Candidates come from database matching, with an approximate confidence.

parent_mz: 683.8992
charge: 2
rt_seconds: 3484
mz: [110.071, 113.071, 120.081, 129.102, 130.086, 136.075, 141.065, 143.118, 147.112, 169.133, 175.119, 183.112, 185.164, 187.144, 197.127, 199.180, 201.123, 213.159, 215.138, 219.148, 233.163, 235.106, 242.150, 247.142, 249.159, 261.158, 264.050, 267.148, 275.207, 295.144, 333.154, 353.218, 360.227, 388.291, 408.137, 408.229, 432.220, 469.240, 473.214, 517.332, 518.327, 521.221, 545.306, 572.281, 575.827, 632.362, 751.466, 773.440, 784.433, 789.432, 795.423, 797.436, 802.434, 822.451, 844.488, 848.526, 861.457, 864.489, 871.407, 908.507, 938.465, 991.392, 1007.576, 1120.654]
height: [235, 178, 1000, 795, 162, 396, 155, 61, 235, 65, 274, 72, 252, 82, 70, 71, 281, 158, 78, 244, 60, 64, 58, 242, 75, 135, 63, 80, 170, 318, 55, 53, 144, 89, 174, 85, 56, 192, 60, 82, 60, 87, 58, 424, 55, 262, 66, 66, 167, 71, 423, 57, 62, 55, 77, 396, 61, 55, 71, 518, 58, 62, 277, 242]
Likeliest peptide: FVLVLYDELKK
Reliability: low, 50%
Other candidates: FVLVLYDEIKK (low, 50%)
These differ only by I and L, which have the same mass.
Neutral mass: 1365.784 Da
What each peak is (first sequence): {"y1": 147.112, "y2": 275.207, "y3": 388.291, "y4": 517.332, "y5": 632.362, "y6": 795.423, "y7": 908.507, "y8": 1007.576, "y9": 1120.654, "b2": 247.142, "b3": 360.227, "y1-H2O": 129.102, "y1-NH3": 130.086, "a2": 219.148, "internal VL-CO": 185.164, "internal VL": 213.159, "internal YDE": 408.137, "internal LYDE": 521.221, "imm(F)": 120.081, "imm(Y)": 136.075}

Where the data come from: Material from Homo sapiens was analysed. Which fragmentation method? HCD.